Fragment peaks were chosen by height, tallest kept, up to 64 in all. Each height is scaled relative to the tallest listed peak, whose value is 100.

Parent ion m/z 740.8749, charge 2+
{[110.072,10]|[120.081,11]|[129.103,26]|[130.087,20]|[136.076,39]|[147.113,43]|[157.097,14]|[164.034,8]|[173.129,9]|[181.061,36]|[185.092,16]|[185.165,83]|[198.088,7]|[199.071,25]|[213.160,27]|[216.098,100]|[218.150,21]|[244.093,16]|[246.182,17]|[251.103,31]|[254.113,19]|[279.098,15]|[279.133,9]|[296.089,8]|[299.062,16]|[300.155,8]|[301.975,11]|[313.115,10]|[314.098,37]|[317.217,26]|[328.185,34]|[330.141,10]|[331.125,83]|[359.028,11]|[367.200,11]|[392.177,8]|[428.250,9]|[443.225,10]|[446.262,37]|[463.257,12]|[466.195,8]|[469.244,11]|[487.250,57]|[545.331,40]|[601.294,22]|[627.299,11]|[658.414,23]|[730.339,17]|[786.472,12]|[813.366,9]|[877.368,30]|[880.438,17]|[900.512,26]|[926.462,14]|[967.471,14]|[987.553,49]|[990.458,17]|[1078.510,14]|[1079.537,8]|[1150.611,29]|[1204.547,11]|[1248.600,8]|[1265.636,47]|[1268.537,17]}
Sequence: SQDYSNQIVEAVK
Confidence: 99%
Chemical formula: C63H101N17O24
Calculated mass: 1479.7205 Da
Mass error: +9.9 ppm
Precursor neutral mass: 1479.735 Da
Termini: one end was not made by the enzyme
Stretches of unproven order: S1-Q2
Peaks accounted for: 129.103 is y1-H2O; 130.087 is y1-NH3; 136.076 is imm(Y); 147.113 is y1; 185.165 is internal-IV-CO; 198.088 is b2-H2O; 199.071 is b2-NH3; 213.160 is internal-IV; 216.098 is b2; 244.093 is internal-QD; 246.182 is y2; 251.103 is internal-YS; 279.098 is internal-DY; 300.155 is internal-VEA; 313.115 is b3-H2O; 314.098 is b3-NH3; 317.217 is y3; 330.141 is internal-SNQ; 331.125 is b3; 428.250 is y4-H2O; 443.225 is internal-SNQI; 446.262 is y4; 545.331 is y5; 658.414 is y6; 786.472 is y7; 900.512 is y8; 987.553 is y9; 1150.611 is y10; 1248.600 is y11-NH3; 1265.636 is y11

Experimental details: Proteins were digested with trypsin. Spectra from Q Exactive, fragmentation method HCD.